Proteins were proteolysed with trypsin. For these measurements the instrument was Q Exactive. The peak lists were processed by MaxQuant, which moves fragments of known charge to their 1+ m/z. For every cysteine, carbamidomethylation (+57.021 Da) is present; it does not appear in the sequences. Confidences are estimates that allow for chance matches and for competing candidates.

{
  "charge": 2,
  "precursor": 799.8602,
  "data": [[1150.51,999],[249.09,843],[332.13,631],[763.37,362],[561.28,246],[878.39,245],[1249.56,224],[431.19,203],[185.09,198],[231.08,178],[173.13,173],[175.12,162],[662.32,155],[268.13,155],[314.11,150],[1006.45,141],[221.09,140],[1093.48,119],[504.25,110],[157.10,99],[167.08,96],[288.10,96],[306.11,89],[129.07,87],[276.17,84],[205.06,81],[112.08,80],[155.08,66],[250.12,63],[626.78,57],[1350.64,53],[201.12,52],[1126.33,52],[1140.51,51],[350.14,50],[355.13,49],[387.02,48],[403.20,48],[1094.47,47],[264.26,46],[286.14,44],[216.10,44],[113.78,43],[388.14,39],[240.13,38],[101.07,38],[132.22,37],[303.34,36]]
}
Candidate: M(+15.99)TTVGSQDTTGPMTR
Match confidence: high
Lower-ranked matches: nothing close
Calculated mass: 1597.7076 Da
Backbone bonds with an ion: 12 of 14
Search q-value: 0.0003
Measured neutral mass: 1597.706 Da
Explained peaks:
- 101.07: immonium Q
- 155.08: internal GP
- 157.10: internal VG
- 173.13: internal TV-28
- 175.12: y1
- 185.09: b2-64
- 201.12: internal TV
- 216.10: internal SQ
- 221.09: a2
- 231.08: b2-18
- 249.09: b2
- 276.17: y2
- 286.14: b3-64
- 332.13: b3-18
- 350.14: b3
- 388.14: internal GSQD
- 431.19: b4-18
- 504.25: y4
- 561.28: y5
- 662.32: y6
- 763.37: y7
- 878.39: y8
- 1006.45: y9
- 1093.48: y10
- 1150.51: y11
- 1249.56: y12
- 1350.64: y13